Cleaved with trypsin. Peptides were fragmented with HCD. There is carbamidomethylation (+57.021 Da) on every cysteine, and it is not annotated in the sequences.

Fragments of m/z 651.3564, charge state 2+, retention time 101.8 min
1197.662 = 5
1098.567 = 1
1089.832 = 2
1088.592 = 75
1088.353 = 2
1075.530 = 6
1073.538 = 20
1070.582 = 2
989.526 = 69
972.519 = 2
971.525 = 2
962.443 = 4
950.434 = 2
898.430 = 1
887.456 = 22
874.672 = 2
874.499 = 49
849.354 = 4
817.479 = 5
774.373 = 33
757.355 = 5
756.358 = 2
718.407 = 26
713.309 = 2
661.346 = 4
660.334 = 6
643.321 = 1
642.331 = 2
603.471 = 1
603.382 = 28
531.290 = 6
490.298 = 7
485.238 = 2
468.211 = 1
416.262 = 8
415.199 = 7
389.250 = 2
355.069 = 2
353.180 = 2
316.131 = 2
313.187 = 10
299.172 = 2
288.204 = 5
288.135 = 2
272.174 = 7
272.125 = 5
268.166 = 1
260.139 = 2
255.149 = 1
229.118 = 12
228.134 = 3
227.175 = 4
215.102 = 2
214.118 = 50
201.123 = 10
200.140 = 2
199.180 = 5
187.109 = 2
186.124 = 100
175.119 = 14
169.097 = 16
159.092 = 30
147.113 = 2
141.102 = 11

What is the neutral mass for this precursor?
In daltons, 1300.698, from (m/z − 1.00728) × 2.

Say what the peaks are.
{"175.12": "y1", "186.12": "a2", "187.11": "internal VD-CO", "214.12": "b2", "215.10": "internal VD", "272.13": "internal VDG", "288.20": "y2", "313.19": "b3", "389.25": "y3", "468.21": "b5-NH3", "485.24": "b5", "490.30": "y4", "603.38": "y5", "718.41": "y6", "817.48": "y7", "874.50": "y8", "989.53": "y9", "1070.58": "y10-H2O", "1088.59": "y10"}

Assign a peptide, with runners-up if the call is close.
NVVDGVDITTIR
ID confidence: very strong, 99%
Probable co-eluting peptide: VEWLNEDQLR [z=2] - b2 229.12, b3 415.20, y3 416.26, y4 531.29, y5 660.33, y6 774.37, y7 887.46, y8 1073.54